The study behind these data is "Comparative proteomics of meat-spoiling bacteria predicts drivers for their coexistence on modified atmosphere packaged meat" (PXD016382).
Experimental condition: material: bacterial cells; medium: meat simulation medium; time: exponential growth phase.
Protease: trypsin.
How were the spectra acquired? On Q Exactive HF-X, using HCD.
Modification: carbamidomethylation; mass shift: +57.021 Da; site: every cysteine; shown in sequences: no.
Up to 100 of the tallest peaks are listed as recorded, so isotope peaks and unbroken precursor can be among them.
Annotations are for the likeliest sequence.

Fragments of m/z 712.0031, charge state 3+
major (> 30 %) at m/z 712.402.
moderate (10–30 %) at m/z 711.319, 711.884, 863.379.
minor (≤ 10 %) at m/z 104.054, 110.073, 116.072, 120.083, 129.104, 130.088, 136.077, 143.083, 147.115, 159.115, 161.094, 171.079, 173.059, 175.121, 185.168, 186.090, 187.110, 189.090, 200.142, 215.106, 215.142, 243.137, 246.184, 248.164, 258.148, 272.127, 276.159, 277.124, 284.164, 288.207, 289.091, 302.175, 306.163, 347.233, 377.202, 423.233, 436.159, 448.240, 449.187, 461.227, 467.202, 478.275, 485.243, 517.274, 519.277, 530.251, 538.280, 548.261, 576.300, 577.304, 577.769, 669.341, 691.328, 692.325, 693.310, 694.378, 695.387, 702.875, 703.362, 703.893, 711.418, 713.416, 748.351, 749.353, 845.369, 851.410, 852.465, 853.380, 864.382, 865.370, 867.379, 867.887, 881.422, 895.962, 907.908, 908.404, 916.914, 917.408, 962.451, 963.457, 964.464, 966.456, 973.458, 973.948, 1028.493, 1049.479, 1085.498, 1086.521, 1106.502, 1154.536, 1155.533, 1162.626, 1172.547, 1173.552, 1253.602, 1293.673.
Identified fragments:
mz,ion
104.054,Imm-M
110.073,Imm-H
120.083,Imm-F
143.083,AA internal
159.115,SV-CO internal
161.094,a2
171.079,b2-H2O
173.059,DG internal
175.121,y1
187.110,SV internal
189.090,b2
215.106,VD internal
215.142,TL internal
272.127,VDG internal
284.164,b3-H2O
302.175,b3
306.163,y2
377.202,y3
448.240,y4
519.277,y5
576.300,y6
577.304,y6 iso1
577.769,b12-H2O^2
691.328,y7
692.325,y7 iso1
748.351,y8
749.353,y8 iso1
845.369,y9-H2O
863.379,y9
864.382,y9 iso1
867.379,y18^2
867.887,y18^2 iso1
881.422,b9
907.908,y19-H2O^2
908.404,y19-H2O^2 iso1
916.914,y19^2
917.408,y19^2 iso1
962.451,y10
963.457,y10 iso1
964.464,y10 iso2
973.458,y20^2
1028.493,b10
1049.479,y11
1106.502,y12
1154.536,b12-H2O
1155.533,b12-H2O iso1
1172.547,b12
1173.552,b12 iso1
1253.602,b13-H2O
Peptide matches:
1) STLVDGHGNFGSVDGDGAAAMR [confident]
Chemical formula: C87H136N28O33S; Theoretical neutral mass: 2132.9545 Da; Mass error: +15.4 ppm; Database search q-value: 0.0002; Protein match: DNA gyrase subunit A (gyrA, A0A2R8A4Q2); Organism: Carnobacterium divergens; Neutral mass: 2132.987 Da; Residues the ladder does not order: S1-T2, D5-N9